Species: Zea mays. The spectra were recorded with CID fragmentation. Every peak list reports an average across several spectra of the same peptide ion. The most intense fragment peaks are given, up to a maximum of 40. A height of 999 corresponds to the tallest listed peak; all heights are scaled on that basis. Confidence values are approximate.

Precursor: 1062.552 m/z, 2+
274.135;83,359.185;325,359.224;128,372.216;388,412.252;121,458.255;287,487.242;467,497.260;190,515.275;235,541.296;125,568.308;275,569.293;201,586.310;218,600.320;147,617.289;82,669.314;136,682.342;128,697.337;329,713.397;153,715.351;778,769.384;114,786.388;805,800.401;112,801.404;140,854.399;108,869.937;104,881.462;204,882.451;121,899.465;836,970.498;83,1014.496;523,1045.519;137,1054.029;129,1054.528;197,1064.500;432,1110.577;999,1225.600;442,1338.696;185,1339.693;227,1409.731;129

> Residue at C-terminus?
K (lysine).

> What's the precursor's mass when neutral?
Using (m/z − 1.00728) × 2, the mass is 2123.089 Da.

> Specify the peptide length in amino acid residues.
The peptide is 20 residues long.

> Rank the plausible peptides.
  VSSLAGAEALDPNWLLDPQK (99%)

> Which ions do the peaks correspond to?
b3 = 274.14; int. SSLA = 359.19; y3 = 372.22; b5 = 458.26; y4 = 487.24; b6-H2O = 497.26; b6 = 515.28; b7-H2O = 568.31; b7 = 586.31; y5 = 600.32; b8-H2O = 697.34; y6 = 713.40; b8 = 715.35; b9 = 786.39; b10-H2O = 881.46; y7-NH3 = 882.45; b10 = 899.47; b11 = 1014.50; precursor-NH3 2+ = 1054.03; precursor-NH3 2+ iso1 = 1054.53; y9 = 1110.58; b13 = 1225.60; y11 = 1338.70; y11 iso1 = 1339.69; y12 = 1409.73

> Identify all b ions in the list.
b3, b5, b6, b7, b8, b9, b10, b11 and b13.

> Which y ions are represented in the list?
y3, y4, y5, y6, y9, y11 and y12.